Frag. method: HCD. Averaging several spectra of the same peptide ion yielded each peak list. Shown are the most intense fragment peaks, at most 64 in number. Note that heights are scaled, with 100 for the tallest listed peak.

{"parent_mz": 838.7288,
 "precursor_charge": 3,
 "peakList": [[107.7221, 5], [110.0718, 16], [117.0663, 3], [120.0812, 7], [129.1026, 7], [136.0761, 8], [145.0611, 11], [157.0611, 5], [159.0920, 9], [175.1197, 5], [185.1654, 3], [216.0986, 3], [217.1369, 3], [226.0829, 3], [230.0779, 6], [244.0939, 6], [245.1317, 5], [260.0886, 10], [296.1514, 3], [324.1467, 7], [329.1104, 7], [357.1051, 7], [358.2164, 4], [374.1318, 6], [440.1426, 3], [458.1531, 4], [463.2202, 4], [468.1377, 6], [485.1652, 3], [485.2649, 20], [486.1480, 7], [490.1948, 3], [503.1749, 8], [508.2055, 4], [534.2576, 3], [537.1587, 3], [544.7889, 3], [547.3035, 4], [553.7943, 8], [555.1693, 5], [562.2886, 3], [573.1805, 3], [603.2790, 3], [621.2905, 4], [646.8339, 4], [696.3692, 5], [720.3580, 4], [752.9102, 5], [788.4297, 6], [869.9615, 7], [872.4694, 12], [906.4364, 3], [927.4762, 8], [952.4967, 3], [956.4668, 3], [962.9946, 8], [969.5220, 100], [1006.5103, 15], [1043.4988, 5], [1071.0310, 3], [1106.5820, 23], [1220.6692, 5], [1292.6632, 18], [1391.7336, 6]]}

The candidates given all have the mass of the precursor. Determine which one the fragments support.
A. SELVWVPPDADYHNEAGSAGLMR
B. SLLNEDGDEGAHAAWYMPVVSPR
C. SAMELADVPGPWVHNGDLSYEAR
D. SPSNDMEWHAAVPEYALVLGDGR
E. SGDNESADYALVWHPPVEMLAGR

E, that is, SGDNESADYALVWHPPVEMLAGR. b and y ions matched in the spectrum: 3 for A, 1 for B, 3 for C, 1 for D and 22 for E.

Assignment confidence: 0.99
Annotation:
y(1): 175.1197
y(5): 547.3035
y(8): 872.4694
y(9): 969.5220
y(9) 2+: 485.2649
y(10): 1106.5820
y(10) 2+: 553.7943
y(11): 1292.6632
y(11) 2+: 646.8339
y(12): 1391.7336
y(12) 2+: 696.3692
y(13) 2+: 752.9102
y(14) 2+: 788.4297
y(15) 2+: 869.9615
y(16) 2+: 927.4762
y(17) 2+: 962.9946
y(18) 2+: 1006.5103
y(19) 2+: 1071.0310
b(2): 145.0611
b(3): 260.0886
b(4): 374.1318
b(5): 503.1749
y(9)-NH3: 952.4967
y(10)-H2O 2+: 544.7889
b(4)-NH3: 357.1051
b(5)-H2O: 485.1652
b(5)-NH3: 486.1480
b(6)-NH3: 573.1805
a(2): 117.0663
internal NE-CO: 216.0986
internal ML-CO: 217.1369
internal NE-H2O: 226.0829
internal DN: 230.0779
internal NE: 244.0939
internal ML: 245.1317
internal WH-CO: 296.1514
internal WH: 324.1467
internal DYAL: 463.2202
imm(H): 110.0718
imm(Y): 136.0761
imm(W): 159.0920